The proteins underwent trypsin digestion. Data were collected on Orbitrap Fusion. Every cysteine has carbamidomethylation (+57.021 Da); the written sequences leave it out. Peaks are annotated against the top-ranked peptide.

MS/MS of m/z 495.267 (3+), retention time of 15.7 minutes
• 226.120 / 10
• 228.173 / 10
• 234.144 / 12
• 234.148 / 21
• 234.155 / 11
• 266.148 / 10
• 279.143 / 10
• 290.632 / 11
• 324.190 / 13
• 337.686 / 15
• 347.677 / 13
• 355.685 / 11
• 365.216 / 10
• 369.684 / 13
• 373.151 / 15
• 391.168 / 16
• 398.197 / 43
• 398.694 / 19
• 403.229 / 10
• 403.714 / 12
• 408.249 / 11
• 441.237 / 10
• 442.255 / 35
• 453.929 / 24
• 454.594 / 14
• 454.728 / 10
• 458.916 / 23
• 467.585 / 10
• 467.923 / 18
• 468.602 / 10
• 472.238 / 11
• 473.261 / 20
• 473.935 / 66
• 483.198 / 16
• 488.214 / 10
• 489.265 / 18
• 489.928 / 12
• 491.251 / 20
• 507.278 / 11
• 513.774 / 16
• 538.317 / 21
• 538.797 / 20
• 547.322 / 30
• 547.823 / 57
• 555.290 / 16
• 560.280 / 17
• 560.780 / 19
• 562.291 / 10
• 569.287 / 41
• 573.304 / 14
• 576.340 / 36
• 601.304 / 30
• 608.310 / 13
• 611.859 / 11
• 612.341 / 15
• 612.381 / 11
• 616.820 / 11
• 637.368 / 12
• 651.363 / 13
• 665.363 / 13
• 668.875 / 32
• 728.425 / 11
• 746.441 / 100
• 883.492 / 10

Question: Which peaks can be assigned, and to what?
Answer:
746.441	y7
473.935	parent-CH4SO+++
398.197	b7++
569.287	b10++
576.340	y5
442.255	y8++
668.875	y12++
547.322	y10++
601.304	b5
538.317	y10-H2O++
560.780	b10-NH3++
489.265	parent-H2O+++
560.280	b10-H2O++
391.168	b3
373.151	b3-H2O
573.304	a5
369.684	b6++
234.144	y2
616.820	b11-H2O++
728.425	y7-H2O
488.214	b4
883.492	y8
365.216	y7-NH3++
454.728	b8++

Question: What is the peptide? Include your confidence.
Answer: M[Oxidation]DKPIHGITQISK (99%)

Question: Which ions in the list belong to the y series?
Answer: y2, y5, y7, y8, y10 and y12.

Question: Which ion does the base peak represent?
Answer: You are looking at y7 at m/z 746.441, which corresponds to the last 7 residues (GITQISK), charge 1+.

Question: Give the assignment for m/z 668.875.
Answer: m/z 668.875 represents y12++, namely the last 12 residues (DKPIHGITQISK), charge 2+.